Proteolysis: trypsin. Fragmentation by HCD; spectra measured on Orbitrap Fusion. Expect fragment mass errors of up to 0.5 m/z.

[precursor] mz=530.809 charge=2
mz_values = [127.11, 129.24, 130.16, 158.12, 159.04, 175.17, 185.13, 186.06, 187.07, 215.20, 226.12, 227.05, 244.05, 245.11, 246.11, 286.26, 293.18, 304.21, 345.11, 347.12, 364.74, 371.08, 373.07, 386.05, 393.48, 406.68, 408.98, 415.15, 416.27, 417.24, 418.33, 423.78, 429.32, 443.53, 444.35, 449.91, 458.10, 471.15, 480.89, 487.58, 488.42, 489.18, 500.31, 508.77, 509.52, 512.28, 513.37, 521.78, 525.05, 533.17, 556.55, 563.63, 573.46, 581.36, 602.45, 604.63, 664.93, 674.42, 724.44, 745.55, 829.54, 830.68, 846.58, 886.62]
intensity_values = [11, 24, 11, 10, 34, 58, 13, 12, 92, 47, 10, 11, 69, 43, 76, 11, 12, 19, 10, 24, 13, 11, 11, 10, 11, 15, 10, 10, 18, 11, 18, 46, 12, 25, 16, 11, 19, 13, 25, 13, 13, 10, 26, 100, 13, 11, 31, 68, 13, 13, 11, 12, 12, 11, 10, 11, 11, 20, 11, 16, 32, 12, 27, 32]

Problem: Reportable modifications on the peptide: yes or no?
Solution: No, none.

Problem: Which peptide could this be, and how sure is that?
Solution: TLTATEIRR
Certainty: 99%
Also possible: none in contention

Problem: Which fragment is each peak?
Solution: 187.07 a2, 521.78 p-H2O 2+, 175.17 y1, 215.20 b2, 423.78 y7 2+, 829.54 y7-NH3, 886.62 b8, 846.58 y7, 674.42 y5, 444.35 y3, 745.55 y6, 488.42 b5, 573.46 y4, 830.68 y7-NH3 iso1, 158.12 y1-NH3

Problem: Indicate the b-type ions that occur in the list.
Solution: b2, b5 and b8.

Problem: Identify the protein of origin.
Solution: MucR family transcriptional regulator (KEC54_00640, A0AAX3WF34), residues 60 to 68.

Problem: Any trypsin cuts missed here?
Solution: 1: after R8.